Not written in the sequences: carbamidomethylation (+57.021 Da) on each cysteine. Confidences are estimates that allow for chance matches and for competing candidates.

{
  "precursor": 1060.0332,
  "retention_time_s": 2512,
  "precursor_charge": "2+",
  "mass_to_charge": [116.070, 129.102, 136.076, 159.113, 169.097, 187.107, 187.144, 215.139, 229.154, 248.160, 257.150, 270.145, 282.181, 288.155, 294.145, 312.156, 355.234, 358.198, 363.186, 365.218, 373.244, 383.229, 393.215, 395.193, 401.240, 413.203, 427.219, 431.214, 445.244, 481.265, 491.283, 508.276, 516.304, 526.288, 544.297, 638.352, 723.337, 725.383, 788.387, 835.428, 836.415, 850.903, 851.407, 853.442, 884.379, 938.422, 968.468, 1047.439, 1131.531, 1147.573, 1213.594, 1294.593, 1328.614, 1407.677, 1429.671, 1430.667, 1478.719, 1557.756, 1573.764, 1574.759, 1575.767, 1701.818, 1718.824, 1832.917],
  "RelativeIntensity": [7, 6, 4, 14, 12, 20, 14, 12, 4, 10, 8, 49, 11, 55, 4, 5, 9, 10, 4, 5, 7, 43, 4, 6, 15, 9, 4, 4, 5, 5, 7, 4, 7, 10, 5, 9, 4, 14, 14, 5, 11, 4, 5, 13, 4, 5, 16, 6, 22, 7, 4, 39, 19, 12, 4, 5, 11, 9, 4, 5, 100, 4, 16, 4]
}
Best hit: SVTIE(+14.02)PAIYYDQSFKDTK [0.90]
Mass error: -0.1 ppm
Share of listed intensity explained: 83%
Bonds covered: 15 of 17
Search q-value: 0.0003
Precursor neutral mass: 2118.052 Da
Peak annotations:
y1-H2O: 129.102
immonium Y: 136.076
a2: 159.113
b2-H2O: 169.097
b2: 187.107
internal-TI-CO: 187.144
internal-TI: 215.139
internal-IE(+14.02)-CO: 229.154
y2: 248.160
internal-IE(+14.02): 257.150
b3-H2O: 270.145
internal-PAI: 282.181
b3: 288.155
internal-E(+14.02)PA-H2O: 294.145
internal-E(+14.02)PA: 312.156
internal-TIE(+14.02): 358.198
y3: 363.186
a4: 373.244
b4-H2O: 383.229
b4: 401.240
internal-PAIY: 445.244
y4: 491.283
a5: 516.304
b5-H2O: 526.288
b5: 544.297
y5: 638.352
internal-PAIYYD: 723.337
y6: 725.383
y13²⁺: 788.387
y7-H2O: 835.428
y7-NH3: 836.415
y14-H2O²⁺: 850.903
y14-NH3²⁺: 851.407
y7: 853.442
y8: 968.468
y9: 1131.531
y10: 1294.593
y11: 1407.677
y12: 1478.719
y13-H2O: 1557.756
y13: 1575.767
y14: 1718.824

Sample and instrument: Source species: Prevotella intermedia ATCC 25611 = DSM 20706. The sample: strain: ATCC 25611. Proteins were subjected to digestion with trypsin. The measurements were made on Orbitrap Fusion Lumos.